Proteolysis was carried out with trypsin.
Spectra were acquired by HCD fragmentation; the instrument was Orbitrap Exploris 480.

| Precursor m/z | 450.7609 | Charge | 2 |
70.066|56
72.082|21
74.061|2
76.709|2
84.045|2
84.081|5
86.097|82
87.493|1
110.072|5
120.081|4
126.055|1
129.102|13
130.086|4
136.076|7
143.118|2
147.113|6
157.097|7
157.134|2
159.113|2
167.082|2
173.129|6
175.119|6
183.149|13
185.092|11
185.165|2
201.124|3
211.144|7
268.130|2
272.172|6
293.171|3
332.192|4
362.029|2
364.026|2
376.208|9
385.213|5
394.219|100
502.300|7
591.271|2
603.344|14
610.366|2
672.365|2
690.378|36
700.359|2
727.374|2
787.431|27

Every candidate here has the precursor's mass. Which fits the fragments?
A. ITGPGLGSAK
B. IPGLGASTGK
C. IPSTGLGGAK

Final answer: C, IPSTGLGGAK. Matching b and y ions: 3 for A, 5 for B and 8 for C.

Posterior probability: 0.99
Interpreted peaks: 147.113: y(1)+, 332.192: y(4)+, 502.300: y(6)+, 603.344: y(7)+, 690.378: y(8)+, 787.431: y(9)+, 394.219: y(9)++, 211.144: b(2)+, 129.102: y(1)-H2O+, 130.086: y(1)-NH3+, 201.124: y(2)-NH3+, 293.171: y(7)-H2O++, 672.365: y(8)-H2O+, 385.213: y(9)-H2O++, 183.149: a(2)+, 157.097: int(PS-CO), 167.082: int(PS-H2O), 185.092: int(PS), 70.066: imm. P, 74.061: imm. T, 84.081: imm. K-NH3, 86.097: imm. L/I